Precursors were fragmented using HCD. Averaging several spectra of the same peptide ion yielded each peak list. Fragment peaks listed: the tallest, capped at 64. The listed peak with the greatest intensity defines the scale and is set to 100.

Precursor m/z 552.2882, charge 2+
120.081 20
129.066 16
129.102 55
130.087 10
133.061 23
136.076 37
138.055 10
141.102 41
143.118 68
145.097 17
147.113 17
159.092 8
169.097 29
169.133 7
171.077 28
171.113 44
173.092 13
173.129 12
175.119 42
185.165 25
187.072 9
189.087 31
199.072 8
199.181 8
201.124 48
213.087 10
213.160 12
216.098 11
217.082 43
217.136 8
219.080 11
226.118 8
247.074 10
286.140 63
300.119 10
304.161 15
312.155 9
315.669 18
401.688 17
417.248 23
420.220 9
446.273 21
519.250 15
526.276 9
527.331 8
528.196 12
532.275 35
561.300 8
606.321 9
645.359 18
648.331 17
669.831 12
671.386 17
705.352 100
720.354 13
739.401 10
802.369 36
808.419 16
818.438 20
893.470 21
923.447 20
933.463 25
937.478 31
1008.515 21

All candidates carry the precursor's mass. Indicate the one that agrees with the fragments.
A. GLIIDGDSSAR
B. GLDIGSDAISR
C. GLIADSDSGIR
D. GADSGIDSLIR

Which one? B, GLDIGSDAISR. Series b and y, matched ions: 4 for A, 9 for B, 3 for C and 2 for D.

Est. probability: 0.99
Labelled peaks: y1 175.119 | y4 446.273 | y5 561.300 | y6 648.331 | y7 705.352 | y8 818.438 | y9 933.463 | b2 171.113 | b3 286.140 | a2 143.118